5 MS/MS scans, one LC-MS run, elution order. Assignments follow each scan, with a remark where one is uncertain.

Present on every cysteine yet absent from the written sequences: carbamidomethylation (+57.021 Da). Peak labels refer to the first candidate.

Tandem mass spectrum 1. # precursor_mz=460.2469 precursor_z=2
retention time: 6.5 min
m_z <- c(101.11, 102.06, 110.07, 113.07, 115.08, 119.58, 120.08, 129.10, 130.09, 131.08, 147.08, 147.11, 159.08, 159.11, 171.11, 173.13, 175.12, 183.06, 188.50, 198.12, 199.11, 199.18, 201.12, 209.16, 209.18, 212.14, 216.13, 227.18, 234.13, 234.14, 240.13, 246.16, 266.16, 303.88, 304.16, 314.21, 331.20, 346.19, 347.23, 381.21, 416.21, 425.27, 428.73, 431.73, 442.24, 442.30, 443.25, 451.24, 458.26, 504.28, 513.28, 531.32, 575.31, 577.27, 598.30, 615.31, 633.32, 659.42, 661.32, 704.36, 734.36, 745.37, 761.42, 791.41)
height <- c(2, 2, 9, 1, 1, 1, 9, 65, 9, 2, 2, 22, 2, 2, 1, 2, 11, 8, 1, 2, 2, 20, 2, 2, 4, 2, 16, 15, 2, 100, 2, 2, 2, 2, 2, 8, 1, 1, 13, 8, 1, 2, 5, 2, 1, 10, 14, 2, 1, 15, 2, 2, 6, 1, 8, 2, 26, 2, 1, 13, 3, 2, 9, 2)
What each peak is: 101.11 K immonium, 102.06 E immonium, 131.08 a2, 159.08 b2, 175.12 y1, 304.16 y2, 381.21 y6++, 416.21 b4, 431.73 y7++, 451.24 p-H2O++, 504.28 y4, 615.31 y5-H2O, 633.32 y5, 745.37 b7, 761.42 y6
Peptide: GTKESLER (90%)
Mods: none | Elemental formula: C37H66N12O15 | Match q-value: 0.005 | Organism: Homo sapiens

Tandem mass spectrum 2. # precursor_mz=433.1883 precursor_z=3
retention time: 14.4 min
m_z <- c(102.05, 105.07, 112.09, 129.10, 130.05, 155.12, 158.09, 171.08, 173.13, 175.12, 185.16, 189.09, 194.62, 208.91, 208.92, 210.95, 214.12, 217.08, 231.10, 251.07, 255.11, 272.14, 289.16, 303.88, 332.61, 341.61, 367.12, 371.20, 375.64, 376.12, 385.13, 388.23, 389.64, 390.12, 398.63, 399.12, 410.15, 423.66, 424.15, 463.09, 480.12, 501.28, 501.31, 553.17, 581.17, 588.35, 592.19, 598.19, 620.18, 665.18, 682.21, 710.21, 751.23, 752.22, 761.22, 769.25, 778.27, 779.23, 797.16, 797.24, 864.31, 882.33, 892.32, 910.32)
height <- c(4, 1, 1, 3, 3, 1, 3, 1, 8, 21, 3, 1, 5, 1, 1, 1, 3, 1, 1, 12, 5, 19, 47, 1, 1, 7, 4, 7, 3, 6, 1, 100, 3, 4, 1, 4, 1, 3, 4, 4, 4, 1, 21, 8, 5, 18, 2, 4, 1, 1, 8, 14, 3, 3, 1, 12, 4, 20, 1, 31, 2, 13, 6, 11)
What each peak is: -
Peptide: no peptide assigned

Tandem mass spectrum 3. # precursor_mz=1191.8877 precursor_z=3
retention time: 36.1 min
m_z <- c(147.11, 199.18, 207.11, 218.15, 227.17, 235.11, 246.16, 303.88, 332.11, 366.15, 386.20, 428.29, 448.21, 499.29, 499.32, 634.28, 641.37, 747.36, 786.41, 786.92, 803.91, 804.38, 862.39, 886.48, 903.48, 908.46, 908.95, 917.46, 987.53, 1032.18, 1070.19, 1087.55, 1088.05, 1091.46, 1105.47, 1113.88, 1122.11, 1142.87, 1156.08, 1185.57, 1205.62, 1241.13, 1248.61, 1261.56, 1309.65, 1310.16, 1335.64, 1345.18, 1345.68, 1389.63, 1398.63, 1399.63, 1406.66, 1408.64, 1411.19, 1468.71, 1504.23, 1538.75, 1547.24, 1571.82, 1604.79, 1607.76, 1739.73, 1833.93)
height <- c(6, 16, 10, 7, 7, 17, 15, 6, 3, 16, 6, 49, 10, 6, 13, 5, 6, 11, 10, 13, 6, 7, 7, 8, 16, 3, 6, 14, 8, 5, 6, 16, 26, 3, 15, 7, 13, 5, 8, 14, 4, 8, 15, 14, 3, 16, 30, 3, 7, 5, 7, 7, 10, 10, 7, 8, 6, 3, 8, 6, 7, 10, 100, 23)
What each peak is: -
Peptide: unassigned

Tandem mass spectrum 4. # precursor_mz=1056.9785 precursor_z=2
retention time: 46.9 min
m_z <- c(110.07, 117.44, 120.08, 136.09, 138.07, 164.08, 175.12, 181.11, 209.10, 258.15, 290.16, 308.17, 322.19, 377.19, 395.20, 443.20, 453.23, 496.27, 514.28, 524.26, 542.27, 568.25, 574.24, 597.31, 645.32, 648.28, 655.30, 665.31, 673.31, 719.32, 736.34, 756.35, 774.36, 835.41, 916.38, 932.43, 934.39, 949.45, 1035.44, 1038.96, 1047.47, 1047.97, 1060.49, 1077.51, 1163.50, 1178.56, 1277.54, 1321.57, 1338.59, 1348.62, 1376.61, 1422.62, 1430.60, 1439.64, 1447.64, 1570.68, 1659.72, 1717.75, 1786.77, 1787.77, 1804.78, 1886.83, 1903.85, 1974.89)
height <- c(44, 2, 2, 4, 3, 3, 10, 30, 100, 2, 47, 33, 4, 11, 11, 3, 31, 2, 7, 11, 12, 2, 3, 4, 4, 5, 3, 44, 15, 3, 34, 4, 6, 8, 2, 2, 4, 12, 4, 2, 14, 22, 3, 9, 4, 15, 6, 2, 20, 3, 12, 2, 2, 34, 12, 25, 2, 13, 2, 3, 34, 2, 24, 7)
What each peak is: -
Peptide: unknown

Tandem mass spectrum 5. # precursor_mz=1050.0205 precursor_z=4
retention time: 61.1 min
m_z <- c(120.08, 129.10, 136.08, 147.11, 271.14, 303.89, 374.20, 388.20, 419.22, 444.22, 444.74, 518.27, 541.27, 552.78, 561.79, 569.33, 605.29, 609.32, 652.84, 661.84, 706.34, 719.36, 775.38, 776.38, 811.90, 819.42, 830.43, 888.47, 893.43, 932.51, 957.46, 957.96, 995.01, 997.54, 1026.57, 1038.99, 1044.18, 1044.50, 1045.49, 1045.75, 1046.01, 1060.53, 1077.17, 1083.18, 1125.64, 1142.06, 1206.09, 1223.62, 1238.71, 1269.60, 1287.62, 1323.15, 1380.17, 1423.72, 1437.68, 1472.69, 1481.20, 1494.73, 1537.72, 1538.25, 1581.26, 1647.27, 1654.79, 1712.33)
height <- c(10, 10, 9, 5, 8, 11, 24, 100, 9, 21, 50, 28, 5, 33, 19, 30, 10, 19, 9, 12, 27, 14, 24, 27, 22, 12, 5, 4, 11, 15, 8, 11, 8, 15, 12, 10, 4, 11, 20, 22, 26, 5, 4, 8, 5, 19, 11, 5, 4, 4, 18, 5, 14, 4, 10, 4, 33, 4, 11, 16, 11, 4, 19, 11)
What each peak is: -
Peptide: no confident match

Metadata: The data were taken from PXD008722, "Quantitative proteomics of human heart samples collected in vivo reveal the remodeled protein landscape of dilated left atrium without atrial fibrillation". Origin (species): Homo sapiens. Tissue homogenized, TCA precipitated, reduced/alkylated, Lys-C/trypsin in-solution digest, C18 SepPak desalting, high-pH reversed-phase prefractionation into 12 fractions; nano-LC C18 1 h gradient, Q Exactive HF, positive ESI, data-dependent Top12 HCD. Peptides were generated by digestion with trypsin. These are HCD spectra.